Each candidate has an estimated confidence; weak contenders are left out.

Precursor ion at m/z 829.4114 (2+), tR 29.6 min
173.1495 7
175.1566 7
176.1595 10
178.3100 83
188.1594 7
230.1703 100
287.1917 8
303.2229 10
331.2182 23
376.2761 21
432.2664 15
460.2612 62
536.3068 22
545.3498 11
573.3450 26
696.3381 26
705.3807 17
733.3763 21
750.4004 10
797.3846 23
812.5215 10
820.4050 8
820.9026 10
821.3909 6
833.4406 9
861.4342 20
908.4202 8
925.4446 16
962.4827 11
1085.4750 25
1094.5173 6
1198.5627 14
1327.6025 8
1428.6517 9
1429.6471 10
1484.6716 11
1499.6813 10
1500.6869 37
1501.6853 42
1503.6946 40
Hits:
1) (+229.16)-TEIC(+57.02)QTC(+57.02)C(+57.02)K(+229.16) [confident]
Elemental formula: C61[13C]8H118N16[15N]2O22S3; Monoisotopic mass: 1656.8039 Da; Bond coverage: 8 of 8; Residues the ladder does not order: none
Annotation: {"230.1703": "intact tag", "303.2229": "a1", "331.2182": "b1", "376.2761": "y1", "432.2664": "a2", "460.2612": "b2", "536.3068": "y2", "545.3498": "a3", "573.3450": "b3", "696.3381": "y3", "705.3807": "a4", "733.3763": "b4", "797.3846": "y4", "820.4050": "prec-H2O++", "820.9026": "prec-NH3++", "833.4406": "a5", "861.4342": "b5", "908.4202": "y5-NH3", "925.4446": "y5", "962.4827": "b6", "1085.4750": "y6", "1198.5627": "y7", "1327.6025": "y8"}

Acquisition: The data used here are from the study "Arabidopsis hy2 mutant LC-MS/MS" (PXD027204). The sample derives from Arabidopsis thaliana. Cleaved with trypsin. How were the spectra acquired? On Orbitrap Fusion Lumos, using HCD.